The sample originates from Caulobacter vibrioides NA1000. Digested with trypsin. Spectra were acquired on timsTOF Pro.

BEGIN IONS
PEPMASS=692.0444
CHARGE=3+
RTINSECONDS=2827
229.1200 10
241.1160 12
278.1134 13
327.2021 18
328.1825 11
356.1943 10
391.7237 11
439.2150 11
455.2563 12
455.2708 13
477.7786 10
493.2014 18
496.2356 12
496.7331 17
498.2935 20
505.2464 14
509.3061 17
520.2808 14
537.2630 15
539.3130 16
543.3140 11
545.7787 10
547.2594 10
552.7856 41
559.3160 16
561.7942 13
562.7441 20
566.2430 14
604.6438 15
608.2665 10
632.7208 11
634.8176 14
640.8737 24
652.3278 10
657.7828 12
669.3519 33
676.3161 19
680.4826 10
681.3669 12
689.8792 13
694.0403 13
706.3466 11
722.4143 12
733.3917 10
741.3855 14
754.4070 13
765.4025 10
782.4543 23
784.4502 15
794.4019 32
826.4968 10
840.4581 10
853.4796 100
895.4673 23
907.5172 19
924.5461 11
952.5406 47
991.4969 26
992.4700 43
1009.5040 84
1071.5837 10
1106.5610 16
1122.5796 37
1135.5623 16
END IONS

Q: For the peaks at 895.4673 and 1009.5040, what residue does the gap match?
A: Observed 114.0367, residue mass 114.0429, matched to asparagine (N).

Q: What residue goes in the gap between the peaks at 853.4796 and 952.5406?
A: Spacing 99.0610 -> valine (V), residue mass 99.0684.

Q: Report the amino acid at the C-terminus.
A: Lysine, i.e. K.

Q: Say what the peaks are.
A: 794.40 is y7, 895.47 is y8, 1009.50 is y9, 505.25 is y9^2, 1122.58 is y10, 561.79 is y10^2, 327.20 is b3, 455.26 is b4, 669.35 is b6, 782.45 is b7, 853.48 is b8, 952.54 is b9, 991.50 is y9-18, 992.47 is y9-17, 496.73 is y9-17^2, 552.79 is y10-18^2, 652.33 is b6-17, 765.40 is b7-17, 924.55 is a9, 229.12 is DL internal, 278.11 is NY internal, 356.19 is LNQ internal, 493.20 is NTNY internal

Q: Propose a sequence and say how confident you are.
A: VLNQVDLAVINTNYALDAK
Reliability: 99%